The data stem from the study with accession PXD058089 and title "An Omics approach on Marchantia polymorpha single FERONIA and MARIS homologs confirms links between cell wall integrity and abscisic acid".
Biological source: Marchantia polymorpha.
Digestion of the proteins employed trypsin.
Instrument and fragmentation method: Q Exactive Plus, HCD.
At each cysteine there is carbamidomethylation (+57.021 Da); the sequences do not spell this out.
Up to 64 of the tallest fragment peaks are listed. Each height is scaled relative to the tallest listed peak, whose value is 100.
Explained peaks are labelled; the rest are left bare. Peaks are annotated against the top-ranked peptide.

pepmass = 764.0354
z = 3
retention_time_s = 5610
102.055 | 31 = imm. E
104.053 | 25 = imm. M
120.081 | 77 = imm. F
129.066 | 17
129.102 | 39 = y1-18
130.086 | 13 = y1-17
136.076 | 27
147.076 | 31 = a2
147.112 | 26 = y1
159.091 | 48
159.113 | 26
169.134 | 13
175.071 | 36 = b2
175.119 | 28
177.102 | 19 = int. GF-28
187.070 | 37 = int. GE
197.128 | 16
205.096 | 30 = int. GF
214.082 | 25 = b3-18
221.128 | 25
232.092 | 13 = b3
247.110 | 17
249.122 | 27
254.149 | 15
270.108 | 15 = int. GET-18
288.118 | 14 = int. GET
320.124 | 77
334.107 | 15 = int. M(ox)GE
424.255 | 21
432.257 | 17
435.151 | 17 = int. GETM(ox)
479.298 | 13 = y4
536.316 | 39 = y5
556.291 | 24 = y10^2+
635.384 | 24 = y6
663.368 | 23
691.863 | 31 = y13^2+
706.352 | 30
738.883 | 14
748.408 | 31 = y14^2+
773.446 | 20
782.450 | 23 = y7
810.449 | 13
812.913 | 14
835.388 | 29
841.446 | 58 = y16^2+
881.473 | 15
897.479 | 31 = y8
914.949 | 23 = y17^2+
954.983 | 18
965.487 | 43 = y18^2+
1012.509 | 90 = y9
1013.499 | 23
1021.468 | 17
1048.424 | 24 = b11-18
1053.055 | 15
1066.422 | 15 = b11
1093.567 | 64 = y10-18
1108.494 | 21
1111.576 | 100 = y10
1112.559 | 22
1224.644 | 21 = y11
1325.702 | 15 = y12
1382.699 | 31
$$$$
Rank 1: SSGETM(ox)GELGTIVDDFVGGFKK
Conf.: confident
Elemental formula: C99H156N24O36S | Calculated mass: 2289.0835 Da | Mass error: +0.4 ppm | Bonds covered: 17 of 21 | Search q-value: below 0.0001 | Source protein: Glycine-rich protein (AXG93_4620s1850, A0A176VX38) | Residues: 101-122 | Observed mass: 2289.084 Da | Order not fixed by the main ion series: G7-E8, G19-K21